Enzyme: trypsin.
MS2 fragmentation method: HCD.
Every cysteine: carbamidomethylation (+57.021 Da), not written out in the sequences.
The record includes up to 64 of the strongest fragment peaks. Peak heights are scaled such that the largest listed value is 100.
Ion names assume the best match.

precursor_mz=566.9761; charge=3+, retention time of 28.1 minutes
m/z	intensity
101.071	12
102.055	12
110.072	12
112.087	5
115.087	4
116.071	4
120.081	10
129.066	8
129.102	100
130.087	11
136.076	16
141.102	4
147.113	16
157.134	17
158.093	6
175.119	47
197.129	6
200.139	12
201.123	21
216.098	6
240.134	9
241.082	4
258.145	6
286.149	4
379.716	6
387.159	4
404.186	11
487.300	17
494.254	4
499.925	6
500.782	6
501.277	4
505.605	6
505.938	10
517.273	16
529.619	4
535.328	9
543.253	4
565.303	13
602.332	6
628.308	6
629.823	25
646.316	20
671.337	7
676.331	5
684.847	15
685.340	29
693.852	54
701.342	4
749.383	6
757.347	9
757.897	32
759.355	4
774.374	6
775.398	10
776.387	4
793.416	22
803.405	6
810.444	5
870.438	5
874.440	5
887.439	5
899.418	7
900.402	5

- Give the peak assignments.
  101.071 (immonium Q), 102.055 (immonium E), 112.087 (immonium R-NH3), 157.134 (a2), 158.093 (y1-NH3), 175.119 (y1), 200.139 (AK internal), 286.149 (y2-NH3), 379.716 (y6²⁺), 487.300 (y4), 500.782 (y8²⁺), 505.605 (y12³⁺), 505.938 (y12³⁺ M+1), 565.303 (y9²⁺), 602.332 (y5), 629.823 (y10²⁺), 684.847 (y11-H2O²⁺), 685.340 (y11-NH3²⁺), 693.852 (y11²⁺), 749.383 (y12-NH3²⁺), 757.897 (y12²⁺), 793.416 (y13²⁺), 870.438 (y7-NH3)

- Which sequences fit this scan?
  1) LAKQEELERDLAQR, probability 0.99